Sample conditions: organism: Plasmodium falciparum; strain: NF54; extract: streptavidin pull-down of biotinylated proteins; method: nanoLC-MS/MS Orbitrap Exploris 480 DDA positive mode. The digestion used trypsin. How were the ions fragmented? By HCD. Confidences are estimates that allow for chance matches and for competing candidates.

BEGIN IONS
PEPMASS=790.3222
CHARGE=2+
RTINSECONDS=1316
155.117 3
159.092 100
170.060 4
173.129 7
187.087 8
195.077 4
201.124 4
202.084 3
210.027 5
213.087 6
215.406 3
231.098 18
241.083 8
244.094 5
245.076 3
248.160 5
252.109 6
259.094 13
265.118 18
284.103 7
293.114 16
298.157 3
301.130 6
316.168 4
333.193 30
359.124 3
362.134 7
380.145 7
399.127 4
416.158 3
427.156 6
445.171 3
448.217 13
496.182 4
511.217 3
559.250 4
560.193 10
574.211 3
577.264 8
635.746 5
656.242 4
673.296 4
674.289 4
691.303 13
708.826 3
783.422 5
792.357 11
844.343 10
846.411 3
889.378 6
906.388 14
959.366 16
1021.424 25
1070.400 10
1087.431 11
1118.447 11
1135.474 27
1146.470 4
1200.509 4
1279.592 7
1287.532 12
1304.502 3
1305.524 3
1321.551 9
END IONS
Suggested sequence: EEWNDNTNEDWK 99%
Modified residues: none | Molecular formula: C67H90N18O27 | Error: +4.8 ppm | Explained intensity: 59% | Bond coverage: 9 of 11 | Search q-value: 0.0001 | Observed mass: 1578.630 Da
Annotation: 159.09 = immonium W | 231.10 = a2 | 241.08 = b2-H2O | 244.09 = int NE | 245.08 = int ED | 259.09 = b2 | 301.13 = int WN | 316.17 = y2-NH3 | 333.19 = y2 | 416.16 = int WND | 445.17 = b3 | 448.22 = y3 | 511.22 = y8²⁺ | 559.25 = y4-H2O | 577.26 = y4 | 656.24 = b5-H2O | 673.30 = y5-H2O | 674.29 = y5-NH3 | 691.30 = y5 | 792.36 = y6 | 889.38 = y7-NH3 | 906.39 = y7 | 1021.42 = y8 | 1118.45 = y9-NH3 | 1135.47 = y9 | 1321.55 = y10